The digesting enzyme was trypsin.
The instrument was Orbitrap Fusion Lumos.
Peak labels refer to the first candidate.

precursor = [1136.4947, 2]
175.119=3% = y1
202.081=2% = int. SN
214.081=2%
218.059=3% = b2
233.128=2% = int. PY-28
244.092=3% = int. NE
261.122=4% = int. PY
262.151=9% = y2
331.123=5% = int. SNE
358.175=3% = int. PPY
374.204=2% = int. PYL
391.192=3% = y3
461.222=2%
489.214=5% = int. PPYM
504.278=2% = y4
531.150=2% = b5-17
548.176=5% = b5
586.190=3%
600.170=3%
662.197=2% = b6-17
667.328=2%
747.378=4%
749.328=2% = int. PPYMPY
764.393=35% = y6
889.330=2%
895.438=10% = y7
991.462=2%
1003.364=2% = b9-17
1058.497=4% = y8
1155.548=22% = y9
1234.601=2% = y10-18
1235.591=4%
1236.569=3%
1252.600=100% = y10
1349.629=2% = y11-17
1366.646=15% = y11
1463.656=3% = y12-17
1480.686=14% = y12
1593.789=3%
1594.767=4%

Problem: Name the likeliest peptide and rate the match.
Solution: {"GC(+57.02)SNEMLNNPPYMPYLESR": 0.99}

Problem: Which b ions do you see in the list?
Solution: b2 and b5.

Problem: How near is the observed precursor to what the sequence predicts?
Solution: Computed m/z 1136.4952, giving -0.4 ppm error.